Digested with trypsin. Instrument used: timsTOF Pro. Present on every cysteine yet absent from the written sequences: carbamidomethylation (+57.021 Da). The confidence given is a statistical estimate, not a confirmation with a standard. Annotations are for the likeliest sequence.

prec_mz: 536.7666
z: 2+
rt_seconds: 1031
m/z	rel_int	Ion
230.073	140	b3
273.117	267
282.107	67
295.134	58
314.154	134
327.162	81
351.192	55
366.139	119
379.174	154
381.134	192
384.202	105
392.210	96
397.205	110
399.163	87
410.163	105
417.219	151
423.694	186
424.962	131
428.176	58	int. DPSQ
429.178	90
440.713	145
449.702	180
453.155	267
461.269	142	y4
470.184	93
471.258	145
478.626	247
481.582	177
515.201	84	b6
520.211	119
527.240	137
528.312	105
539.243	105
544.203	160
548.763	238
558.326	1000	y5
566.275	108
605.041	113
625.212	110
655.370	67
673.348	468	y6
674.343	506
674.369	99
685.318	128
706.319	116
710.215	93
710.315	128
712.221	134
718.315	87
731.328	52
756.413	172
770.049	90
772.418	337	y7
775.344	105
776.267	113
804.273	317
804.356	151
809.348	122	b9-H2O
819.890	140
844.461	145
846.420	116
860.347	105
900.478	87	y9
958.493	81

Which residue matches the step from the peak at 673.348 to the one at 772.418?
Subtraction gives 99.070, which matches the residue mass of valine (V) (99.068).

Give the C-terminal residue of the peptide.
It is lysine (K).

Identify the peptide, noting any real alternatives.
DGGAVDPSQVK
ID confidence: 0.99
Could also be: none

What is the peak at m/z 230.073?
m/z: 230.073 | Ion: b3 | Description: the first 3 residues (DGG), charge 1+

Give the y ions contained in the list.
y4, y5, y6, y7 and y9.

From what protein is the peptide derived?
Galactose-3-O-sulfotransferase 2 (A0A8C7THK6, Oncorhynchus mykiss), residues 532 to 542; it is shared, with other genes numbering 4.

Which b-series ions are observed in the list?
b3 and b6.